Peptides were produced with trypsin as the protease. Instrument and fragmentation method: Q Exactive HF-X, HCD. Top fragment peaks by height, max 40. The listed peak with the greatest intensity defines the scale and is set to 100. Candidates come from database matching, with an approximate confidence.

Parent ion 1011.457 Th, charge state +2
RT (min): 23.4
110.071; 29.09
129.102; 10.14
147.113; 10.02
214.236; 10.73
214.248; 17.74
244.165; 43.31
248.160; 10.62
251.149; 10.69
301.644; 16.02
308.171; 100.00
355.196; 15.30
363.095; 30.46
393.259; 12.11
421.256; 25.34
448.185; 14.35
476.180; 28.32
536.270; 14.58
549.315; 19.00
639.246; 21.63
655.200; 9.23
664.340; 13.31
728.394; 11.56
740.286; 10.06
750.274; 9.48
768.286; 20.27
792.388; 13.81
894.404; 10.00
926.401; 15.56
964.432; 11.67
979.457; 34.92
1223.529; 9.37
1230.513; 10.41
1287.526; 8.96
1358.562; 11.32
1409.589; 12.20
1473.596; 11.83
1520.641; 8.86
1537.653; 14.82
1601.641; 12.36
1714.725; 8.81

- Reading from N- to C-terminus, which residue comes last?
  Lysine, symbol K.

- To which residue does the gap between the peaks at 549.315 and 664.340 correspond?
  Gap of 115.025 observed, consistent with residue mass 115.027 for aspartate (D).

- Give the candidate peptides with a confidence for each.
  LGHIQDAC(+57.02)YGDSGGPM(+15.99)VTK
Match confidence: 99%
Other contenders: none

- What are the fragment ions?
  immonium H: 110.071
y1-H2O: 129.102
y1: 147.113
y2: 248.160
int HI: 251.149
b3: 308.171
a4: 393.259
b4: 421.256
b5: 549.315
b6: 664.340
y8-CH4SO: 728.394
y8: 792.388
y17-CH4SO++: 894.404
y17++: 926.401
y10: 964.432
p-CH4SO++: 979.457
y12-CH4SO: 1223.529
b11: 1230.513
y12: 1287.526
y13: 1358.562
y14-CH4SO: 1409.589
y14: 1473.596
y15-CH4SO: 1537.653
y15: 1601.641
y16: 1714.725

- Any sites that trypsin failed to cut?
  No, none.